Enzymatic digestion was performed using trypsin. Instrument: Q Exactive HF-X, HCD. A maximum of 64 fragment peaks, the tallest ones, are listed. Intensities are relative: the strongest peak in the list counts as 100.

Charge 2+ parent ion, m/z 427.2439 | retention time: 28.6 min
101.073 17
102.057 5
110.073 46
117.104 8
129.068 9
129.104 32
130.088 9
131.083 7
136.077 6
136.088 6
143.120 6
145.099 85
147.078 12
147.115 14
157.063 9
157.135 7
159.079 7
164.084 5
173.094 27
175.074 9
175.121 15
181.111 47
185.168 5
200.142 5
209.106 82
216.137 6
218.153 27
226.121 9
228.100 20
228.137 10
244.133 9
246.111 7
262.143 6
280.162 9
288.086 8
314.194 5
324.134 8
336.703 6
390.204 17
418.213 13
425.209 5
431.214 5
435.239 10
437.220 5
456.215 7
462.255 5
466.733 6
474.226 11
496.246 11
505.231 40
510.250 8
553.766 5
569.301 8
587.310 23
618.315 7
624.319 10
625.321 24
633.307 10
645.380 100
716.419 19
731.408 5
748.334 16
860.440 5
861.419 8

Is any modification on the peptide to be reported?
No, none.

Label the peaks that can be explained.
H immonium = 110.073; Y immonium = 136.077; y1 = 175.121; a2 = 181.111; b2 = 209.106; y3-NH3 = 418.213; y3 = 435.239; y5 = 645.380; y6 = 716.419

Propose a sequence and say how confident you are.
HAPIPYR
How sure: highly likely, 95%
Lower-ranked matches: none

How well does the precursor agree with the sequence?
Theoretical m/z 427.2376; mass error +14.8 ppm.

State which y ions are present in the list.
y1, y3, y5 and y6.